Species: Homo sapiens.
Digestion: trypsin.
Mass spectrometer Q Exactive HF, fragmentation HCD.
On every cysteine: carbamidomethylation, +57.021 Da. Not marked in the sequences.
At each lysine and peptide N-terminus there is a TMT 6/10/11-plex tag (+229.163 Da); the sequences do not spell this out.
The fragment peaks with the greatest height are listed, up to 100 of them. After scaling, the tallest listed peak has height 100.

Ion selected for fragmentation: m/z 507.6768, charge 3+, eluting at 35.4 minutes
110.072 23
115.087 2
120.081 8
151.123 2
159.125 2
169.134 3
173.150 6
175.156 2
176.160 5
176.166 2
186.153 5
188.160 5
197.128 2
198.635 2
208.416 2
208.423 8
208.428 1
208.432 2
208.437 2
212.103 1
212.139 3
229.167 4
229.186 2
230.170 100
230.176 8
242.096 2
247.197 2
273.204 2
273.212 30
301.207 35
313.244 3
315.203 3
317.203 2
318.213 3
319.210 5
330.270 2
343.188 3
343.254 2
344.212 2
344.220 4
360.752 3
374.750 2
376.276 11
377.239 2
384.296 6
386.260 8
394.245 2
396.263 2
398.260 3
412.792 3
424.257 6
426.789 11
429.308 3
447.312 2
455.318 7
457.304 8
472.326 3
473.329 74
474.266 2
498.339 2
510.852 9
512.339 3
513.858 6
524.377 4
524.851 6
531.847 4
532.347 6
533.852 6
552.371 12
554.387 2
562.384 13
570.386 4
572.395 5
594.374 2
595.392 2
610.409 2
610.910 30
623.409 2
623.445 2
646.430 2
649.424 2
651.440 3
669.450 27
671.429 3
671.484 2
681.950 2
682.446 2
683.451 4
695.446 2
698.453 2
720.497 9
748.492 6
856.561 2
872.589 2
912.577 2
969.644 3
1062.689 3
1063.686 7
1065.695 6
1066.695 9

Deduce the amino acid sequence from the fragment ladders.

From precursor m/z 507.6768 and charge 3+, the neutral mass comes to 1520.009 Da.

y ions in order from the C-terminus, measured from water plus a proton (19.018):
y1 376.276: +357.258 = K(+229.16)
y2 473.329: +97.053 = P
y3 572.395: +99.066 = V
y4 669.450: +97.055 = P
Gap between the last y ion and the whole peptide (MH+): 851.57 = residues not identified by this step

b ladder, read from the N-terminal end, beginning with a proton (1.007):
b1 301.207: +300.200 = A with the terminal +229.16
b2 398.260: +97.053 = P

From b 398.260, y 669.450 and the neutral mass: 454.31 = tentatively K(+229.16) + P, order unknown

From these steps alone: AP[454.31]PVPK.

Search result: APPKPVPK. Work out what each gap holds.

The gap of 454.31 is PK[TMT6plex], calculated 454.311.
Peptide mass: 1520.006 Da (calculated).

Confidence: very high
Fragment annotation: tag ion 230.170, y_2 473.329, b_1 301.207, a_1 273.212, y_7++ 610.910, y_4 669.450, y_6++ 562.384, PPK internal 552.371, y_1 376.276, b_4++ 426.789, y_2-H2O 455.318, b_6++ 524.851, y_5++ 513.858, PPKPV internal 748.492, y_3 572.395, b_2 398.260, y_4-H2O 651.440, PPKP internal 649.424, y_3-H2O 554.387